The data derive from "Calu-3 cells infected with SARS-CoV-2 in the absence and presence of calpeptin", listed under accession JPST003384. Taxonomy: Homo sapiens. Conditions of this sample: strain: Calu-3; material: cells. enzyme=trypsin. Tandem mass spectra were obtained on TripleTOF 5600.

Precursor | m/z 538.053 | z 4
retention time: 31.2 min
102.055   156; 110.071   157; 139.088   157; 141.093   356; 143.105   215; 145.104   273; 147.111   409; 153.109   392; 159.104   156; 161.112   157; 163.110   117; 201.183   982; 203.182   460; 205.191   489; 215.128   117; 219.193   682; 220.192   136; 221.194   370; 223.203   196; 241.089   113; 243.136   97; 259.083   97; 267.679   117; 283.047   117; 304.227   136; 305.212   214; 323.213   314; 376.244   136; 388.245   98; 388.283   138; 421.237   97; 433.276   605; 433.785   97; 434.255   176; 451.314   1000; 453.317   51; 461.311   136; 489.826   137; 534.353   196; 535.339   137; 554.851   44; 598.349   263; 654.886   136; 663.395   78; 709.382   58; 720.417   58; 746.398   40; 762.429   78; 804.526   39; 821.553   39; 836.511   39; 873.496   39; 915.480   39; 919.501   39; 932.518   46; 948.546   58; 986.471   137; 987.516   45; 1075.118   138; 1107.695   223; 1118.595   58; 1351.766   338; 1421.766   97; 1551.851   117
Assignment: [+304.2054]-QK[+304.2054]LEEDAEM[+15.9949]K[+304.2054] (confidence 99%)
Calculated monoisotopic mass: 2148.1864 Da
Matched intensity: 27%
Cleavages seen: 6 of 9
Protein's organism: Homo sapiens
Observed mass: 2148.183 Da
Stretches of unproven order: K2-L3, E5-D6, A7-E8
Fragment matches:
  451.314 y1
  433.276 b1
  1351.766 b6
  598.349 y2
  1107.695 b4
  305.212 whole tag
  534.353 y2-CH4SO
  102.055 imm. E
  489.826 b3(2+)
  1551.851 b8
  663.395 y3-CH4SO
  709.382 y3-H2O